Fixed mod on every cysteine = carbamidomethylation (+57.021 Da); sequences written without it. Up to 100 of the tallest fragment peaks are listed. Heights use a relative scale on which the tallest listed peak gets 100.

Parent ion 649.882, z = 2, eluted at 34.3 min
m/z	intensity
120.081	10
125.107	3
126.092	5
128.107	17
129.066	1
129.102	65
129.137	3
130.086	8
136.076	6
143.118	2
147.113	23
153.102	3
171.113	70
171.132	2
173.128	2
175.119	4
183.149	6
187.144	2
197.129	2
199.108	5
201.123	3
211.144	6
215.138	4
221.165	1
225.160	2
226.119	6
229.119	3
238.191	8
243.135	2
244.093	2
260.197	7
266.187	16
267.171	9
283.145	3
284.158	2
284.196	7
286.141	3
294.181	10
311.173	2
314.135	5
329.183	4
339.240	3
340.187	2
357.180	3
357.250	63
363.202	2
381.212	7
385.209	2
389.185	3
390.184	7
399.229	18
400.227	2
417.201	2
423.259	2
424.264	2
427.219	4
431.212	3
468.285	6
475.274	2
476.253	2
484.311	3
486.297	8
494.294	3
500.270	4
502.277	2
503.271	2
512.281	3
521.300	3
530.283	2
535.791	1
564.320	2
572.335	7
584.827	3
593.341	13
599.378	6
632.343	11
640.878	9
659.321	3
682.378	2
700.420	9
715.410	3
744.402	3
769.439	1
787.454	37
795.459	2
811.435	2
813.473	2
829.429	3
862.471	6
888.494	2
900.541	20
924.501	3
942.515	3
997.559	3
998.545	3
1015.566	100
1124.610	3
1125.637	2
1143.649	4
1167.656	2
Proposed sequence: [Acetyl]-IKDLSTIEPLK, 0.45; else [Acetyl]-LKDISTLEPLK, 0.45; else another sequence or form, 0.10
Annotation (top candidate): 128.11 a1; 129.10 y1-H2O; 130.09 y1-NH3; 147.11 y1; 173.13 int(LS-CO); 183.15 int(PL-CO); 187.14 int(TI-CO); 197.13 int(TI-H2O); 201.12 int(LS); 211.14 int(PL); 215.14 int(TI); 229.12 int(DL); 243.14 int(IE); 260.20 y2; 266.19 b2-H2O; 267.17 b2-NH3; 284.20 b2; 339.24 y3-H2O; 340.19 int(IEP); 357.25 y3; 381.21 b3-H2O; 417.20 int(DLST); 431.21 int(STIE); 468.29 y4-H2O; 486.30 y4; 494.29 b4-H2O; 572.34 y10(2+); 599.38 y5; 640.88 prec-H2O(2+); 682.38 b6-H2O; 700.42 y6; 769.44 y7-H2O; 787.45 y7; 795.46 b7-H2O; 813.47 b7; 900.54 y8; 924.50 b8-H2O; 942.52 b8; 997.56 y9-H2O; 998.55 y9-NH3; 1015.57 y9

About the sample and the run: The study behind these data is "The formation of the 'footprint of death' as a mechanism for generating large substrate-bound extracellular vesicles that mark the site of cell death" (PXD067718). In terms of species, the sample is from Homo sapiens. Protease for the digest: trypsin. Spectra were acquired by HCD fragmentation; the instrument was Orbitrap Eclipse.